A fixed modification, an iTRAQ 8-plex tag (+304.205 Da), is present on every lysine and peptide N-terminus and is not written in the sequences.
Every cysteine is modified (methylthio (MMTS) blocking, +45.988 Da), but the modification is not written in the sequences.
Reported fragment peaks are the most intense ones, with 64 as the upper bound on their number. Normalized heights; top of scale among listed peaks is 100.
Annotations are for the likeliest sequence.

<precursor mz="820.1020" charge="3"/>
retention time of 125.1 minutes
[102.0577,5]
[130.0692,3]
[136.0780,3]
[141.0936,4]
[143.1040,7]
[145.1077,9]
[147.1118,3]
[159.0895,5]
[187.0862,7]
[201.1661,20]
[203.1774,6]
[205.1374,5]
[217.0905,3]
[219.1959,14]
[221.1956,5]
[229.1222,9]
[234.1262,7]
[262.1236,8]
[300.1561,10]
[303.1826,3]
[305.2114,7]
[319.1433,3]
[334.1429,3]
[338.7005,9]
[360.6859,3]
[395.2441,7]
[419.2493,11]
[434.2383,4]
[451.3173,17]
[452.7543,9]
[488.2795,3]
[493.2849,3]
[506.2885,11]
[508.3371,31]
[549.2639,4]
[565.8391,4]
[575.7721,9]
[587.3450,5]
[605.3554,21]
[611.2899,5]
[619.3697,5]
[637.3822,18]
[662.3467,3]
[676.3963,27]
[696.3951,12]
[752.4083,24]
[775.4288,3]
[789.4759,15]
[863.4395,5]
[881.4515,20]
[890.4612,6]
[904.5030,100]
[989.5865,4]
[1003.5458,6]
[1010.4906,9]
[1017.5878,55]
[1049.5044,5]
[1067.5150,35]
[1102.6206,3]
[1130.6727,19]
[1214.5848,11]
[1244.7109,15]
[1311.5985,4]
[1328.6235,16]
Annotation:
451.3173  y1
508.3371  y2
637.3822  y3
752.4083  y4
881.4515  y5
1010.4906  y6
1067.5150  y7
1214.5848  y8
1328.6235  y9
506.2885  b2
605.3554  b3
676.3963  b4
789.4759  b5
904.5030  b6
1017.5878  b7
1130.6727  b8
1244.7109  b9
619.3697  y3-H2O
863.4395  y5-H2O
1049.5044  y7-H2O
1311.5985  y9-NH3
488.2795  b2-H2O
587.3450  b3-H2O
989.5865  a7
300.1561  internal-ALD
305.2114  tag ion
Likeliest peptide: NSVALDIINFGEEDEGK
Posterior probability: 99%
Other possibilities: nothing close
Elemental formula: C93[13C]14H172N26[15N]2O37 | Explained intensity: 68% | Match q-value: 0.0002 | Precursor neutral mass: 2457.284 Da

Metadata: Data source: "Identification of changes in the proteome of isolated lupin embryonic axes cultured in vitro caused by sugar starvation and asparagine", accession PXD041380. The study covers Lupinus albus and Lupinus mutabilis. Sample conditions: material: embryonic axes; time: 96 h in vitro culture; medium: Heller medium. Proteins were digested with trypsin. Instrument used: Q Exactive.